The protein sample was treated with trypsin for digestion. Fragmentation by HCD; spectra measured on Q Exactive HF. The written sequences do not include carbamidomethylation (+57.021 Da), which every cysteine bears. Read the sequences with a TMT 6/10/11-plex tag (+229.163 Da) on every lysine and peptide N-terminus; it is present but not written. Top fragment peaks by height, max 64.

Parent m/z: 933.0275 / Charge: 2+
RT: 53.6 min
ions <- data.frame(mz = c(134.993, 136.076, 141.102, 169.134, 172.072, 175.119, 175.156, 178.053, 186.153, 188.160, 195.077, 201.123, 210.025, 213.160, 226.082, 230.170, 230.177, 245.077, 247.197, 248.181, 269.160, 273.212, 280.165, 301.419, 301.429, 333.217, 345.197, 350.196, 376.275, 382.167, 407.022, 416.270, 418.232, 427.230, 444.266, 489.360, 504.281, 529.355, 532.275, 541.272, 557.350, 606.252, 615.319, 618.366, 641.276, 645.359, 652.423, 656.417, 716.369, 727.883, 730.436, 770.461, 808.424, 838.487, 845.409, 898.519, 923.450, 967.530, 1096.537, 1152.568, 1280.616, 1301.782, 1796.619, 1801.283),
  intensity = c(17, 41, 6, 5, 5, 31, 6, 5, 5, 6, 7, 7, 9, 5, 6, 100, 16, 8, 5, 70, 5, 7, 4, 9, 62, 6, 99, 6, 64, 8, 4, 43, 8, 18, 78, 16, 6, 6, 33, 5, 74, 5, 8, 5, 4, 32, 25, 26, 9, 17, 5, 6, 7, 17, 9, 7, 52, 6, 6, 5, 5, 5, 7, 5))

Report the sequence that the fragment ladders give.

Given a precursor m/z of 933.0275 and a charge of 2+, the neutral mass equals 1864.040 Da.

Here is the y series, read from the C-terminus and starting from water plus a proton (19.018):
y1 376.275: +357.257 = K(+229.16)
y2 489.360: +113.085 = L/I
y3 652.423: +163.063 = Y
y? 838.487: +186.064 = maybe W, or A + D, or E + G; order not shown
y? 967.530: +129.043 = E
From the final y ion to the full peptide (MH+): 897.52 = an unassigned stretch

b ions read from the N-terminal end; the starting point is a proton (1.007):
b1 345.197: +344.190 = D with the terminal +229.16
b2 444.266: +99.069 = V
b3 557.350: +113.084 = L/I
b4 656.417: +99.067 = V
b5 770.461: +114.044 = N
b6 898.519: +128.058 = Q

From these steps alone: DVLVNQE[gap 186.064]YLK. Read L as L or I.

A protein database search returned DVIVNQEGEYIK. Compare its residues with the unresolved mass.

The gap of 186.064 is GE, calculated 186.064.
Its calculated mass is 1864.035 Da, and the precursor gives 1864.040.

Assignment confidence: high
Peak labels:
376.275  y1
489.360  y2
652.423  y3
838.487  y5
967.530  y6
345.197  b1
444.266  b2
557.350  b3
656.417  b4
770.461  b5
898.519  b6
416.270  a2
529.355  a3
213.160  int VI
136.076  Y immonium
230.170  intact tag